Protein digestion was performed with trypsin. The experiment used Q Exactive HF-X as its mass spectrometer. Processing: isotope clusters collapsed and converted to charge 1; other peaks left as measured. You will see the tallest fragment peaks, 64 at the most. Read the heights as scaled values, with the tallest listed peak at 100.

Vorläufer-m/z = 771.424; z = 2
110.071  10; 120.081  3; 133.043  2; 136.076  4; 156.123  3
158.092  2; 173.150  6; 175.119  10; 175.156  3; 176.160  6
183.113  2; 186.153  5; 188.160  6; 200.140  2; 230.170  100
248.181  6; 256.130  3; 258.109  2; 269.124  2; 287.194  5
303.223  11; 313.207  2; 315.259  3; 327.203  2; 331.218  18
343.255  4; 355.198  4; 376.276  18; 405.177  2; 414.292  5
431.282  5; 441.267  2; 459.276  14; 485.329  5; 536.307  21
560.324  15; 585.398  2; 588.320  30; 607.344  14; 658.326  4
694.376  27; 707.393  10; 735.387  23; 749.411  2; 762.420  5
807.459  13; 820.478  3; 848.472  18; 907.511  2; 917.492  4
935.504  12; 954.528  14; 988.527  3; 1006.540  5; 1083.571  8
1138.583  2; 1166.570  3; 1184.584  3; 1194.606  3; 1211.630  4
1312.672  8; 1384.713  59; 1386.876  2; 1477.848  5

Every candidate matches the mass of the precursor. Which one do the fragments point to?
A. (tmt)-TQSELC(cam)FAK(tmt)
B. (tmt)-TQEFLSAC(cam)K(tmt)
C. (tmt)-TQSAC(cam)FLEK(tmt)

B, peptide (tmt)-TQEFLSAC(cam)K(tmt). b and y ions that find a matching peak: 6 for A, 16 for B and 6 for C.

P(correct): 99%
What each peak is: 376.276 -> y1+, 536.307 -> y2+, 607.344 -> y3+, 694.376 -> y4+, 807.459 -> y5+, 954.528 -> y6+, 1083.571 -> y7+, 1211.630 -> y8+, 331.218 -> b1+, 459.276 -> b2+, 588.320 -> b3+, 735.387 -> b4+, 848.472 -> b5+, 935.504 -> b6+, 1006.540 -> b7+, 1166.570 -> b8+, 1194.606 -> y8-NH3+, 441.267 -> b2-H2O+, 917.492 -> b6-H2O+, 988.527 -> b7-H2O+, 303.223 -> a1+, 431.282 -> a2+, 560.324 -> a3+, 707.393 -> a4+, 820.478 -> a5+, 907.511 -> a6+, 1138.583 -> a8+, 762.420 -> precursor-H2O++, 258.109 -> internal-QE, 405.177 -> internal-QEF, 120.081 -> imm F, 133.043 -> imm C(cam), 230.170 -> cleaved tag